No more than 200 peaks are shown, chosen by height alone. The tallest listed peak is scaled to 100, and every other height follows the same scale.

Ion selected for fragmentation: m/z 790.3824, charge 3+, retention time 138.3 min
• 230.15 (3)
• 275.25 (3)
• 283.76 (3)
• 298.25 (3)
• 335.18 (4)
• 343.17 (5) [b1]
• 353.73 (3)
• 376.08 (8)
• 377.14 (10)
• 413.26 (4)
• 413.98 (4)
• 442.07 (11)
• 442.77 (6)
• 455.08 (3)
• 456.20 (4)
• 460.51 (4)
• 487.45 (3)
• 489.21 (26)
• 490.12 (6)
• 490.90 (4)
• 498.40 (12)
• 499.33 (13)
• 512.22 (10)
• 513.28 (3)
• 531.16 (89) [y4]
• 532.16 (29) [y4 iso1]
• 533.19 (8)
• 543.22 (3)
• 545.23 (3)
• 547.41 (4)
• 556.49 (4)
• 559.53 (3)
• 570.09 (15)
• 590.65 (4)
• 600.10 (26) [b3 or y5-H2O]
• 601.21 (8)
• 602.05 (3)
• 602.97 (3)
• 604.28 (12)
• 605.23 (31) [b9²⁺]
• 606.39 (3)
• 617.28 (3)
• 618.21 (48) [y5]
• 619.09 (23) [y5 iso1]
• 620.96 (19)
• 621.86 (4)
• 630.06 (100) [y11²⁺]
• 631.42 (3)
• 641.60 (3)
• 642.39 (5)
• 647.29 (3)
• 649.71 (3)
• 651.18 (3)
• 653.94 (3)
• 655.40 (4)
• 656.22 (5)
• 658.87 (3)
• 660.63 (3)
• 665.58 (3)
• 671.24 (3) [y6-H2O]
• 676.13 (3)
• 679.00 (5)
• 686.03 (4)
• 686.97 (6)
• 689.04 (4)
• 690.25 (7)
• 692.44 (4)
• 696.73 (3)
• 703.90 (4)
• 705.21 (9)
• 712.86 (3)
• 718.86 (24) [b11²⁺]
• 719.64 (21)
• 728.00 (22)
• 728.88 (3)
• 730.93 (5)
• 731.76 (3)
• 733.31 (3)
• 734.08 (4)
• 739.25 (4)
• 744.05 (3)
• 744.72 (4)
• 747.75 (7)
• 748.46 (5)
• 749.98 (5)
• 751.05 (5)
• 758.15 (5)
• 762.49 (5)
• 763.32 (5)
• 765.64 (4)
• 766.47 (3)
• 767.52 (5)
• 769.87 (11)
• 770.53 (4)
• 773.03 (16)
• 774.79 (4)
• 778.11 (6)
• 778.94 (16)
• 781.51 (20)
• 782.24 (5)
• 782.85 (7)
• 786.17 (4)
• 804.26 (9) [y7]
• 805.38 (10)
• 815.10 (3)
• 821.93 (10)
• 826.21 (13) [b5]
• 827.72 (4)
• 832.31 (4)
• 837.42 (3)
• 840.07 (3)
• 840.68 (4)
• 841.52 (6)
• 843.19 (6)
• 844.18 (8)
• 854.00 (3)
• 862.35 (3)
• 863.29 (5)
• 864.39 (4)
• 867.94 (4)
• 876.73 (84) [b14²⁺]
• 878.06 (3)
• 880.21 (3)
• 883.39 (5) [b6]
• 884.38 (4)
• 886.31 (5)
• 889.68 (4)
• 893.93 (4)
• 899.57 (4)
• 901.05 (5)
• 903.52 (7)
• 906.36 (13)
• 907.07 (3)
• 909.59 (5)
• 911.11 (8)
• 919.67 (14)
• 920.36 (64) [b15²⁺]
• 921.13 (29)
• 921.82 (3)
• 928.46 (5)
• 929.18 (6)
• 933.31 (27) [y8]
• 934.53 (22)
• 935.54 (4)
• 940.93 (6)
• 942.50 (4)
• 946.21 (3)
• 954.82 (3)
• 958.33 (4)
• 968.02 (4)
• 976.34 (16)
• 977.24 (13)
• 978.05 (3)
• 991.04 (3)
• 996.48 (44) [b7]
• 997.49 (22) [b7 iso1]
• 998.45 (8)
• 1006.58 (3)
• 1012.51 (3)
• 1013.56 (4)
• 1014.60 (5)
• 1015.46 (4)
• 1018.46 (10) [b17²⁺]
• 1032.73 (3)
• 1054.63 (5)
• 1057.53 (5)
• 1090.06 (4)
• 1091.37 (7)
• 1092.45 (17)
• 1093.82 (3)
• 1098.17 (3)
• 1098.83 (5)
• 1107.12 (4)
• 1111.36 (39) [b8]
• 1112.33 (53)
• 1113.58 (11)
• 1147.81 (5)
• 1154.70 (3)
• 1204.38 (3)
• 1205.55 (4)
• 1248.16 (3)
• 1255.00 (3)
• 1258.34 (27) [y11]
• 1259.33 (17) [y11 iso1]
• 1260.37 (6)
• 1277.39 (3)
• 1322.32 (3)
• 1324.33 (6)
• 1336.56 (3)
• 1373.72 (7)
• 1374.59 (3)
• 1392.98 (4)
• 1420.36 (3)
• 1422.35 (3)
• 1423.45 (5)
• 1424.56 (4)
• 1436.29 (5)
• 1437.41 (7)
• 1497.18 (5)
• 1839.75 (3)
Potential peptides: {"(tmt)-LPC(cam)PEGLDPDIEDASPVC(cam)R": "confident"}
PTMs: a TMT 6/10/11-plex tag on the N-terminus, carbamidomethylation on C3 and carbamidomethylation on C18 | Monoisotopic mass: 2368.1242 Da | Intensity explained: 41% | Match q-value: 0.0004 | Organism: Mus musculus | Observed mass: 2368.125 Da | Order not fixed by the main ion series: P2-E5, D10-I11, D13-A14, P16-V17, C18-R19

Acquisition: The study covers Homo sapiens and Mus musculus. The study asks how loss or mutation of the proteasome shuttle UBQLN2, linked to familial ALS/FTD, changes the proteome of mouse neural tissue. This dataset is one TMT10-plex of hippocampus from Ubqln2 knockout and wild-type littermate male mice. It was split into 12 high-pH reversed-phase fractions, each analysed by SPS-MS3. The sample: material: hippocampus; tmt channels: Ubqln2 knockout and wild type littermates mixed; method: TMT10-plex SPS-MS3, Orbitrap Fusion; fraction: 9. Protein cleavage by trypsin. Fragmented by CID. Fragments were measured at unit resolution, so match them within 0.5 m/z.